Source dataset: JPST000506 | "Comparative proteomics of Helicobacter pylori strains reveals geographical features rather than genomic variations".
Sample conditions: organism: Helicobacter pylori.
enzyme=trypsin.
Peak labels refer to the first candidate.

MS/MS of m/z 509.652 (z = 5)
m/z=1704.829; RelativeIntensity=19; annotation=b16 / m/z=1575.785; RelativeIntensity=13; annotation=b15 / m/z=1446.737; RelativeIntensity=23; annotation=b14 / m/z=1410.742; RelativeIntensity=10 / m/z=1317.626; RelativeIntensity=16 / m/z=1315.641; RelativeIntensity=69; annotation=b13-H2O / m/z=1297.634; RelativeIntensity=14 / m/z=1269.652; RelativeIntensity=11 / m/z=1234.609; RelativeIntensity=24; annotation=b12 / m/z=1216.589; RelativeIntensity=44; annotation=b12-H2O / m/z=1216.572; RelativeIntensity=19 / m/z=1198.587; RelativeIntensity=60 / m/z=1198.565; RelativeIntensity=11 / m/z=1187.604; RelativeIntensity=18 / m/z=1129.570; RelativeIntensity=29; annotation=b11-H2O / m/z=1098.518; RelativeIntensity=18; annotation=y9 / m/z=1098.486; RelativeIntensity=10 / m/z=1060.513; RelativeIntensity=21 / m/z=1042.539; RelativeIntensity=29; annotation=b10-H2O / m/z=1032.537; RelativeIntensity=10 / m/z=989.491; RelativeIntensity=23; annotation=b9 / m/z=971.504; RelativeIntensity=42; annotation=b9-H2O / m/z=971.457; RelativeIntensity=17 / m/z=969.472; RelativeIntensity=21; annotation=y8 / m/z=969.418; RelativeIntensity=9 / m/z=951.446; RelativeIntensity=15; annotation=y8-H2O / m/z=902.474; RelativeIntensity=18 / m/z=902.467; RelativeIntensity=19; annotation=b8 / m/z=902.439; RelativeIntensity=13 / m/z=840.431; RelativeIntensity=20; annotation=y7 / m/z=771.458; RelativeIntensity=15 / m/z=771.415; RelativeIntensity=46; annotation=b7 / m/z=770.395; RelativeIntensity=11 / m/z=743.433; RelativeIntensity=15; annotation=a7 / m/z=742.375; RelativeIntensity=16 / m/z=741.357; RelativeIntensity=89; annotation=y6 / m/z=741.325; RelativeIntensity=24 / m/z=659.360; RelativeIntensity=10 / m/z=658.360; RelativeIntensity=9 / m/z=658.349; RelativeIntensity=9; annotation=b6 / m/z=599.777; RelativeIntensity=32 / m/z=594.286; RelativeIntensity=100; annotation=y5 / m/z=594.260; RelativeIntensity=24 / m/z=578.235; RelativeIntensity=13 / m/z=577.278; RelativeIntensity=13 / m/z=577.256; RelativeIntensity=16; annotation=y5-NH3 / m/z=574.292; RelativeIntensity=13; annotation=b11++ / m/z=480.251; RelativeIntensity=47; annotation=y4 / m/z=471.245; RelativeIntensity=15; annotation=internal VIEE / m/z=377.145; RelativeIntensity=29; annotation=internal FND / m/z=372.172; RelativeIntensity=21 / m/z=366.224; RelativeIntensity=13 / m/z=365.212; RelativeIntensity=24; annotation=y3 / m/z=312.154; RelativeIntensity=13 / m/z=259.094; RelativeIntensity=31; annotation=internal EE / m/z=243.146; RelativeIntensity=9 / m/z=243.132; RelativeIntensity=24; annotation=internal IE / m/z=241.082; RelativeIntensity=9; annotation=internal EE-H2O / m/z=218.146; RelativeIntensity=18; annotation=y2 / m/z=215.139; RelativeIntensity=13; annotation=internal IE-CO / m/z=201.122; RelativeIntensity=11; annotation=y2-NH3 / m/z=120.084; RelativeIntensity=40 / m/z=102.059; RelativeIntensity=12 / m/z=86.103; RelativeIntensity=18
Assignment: AQLHHAIMSASSVIEEVFNDFAK
Probability: 99%
Backbone bonds with an ion: 14 of 22
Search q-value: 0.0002
Stretches of unproven order: A1-A6, A10-S11, V13-I14, A22-K23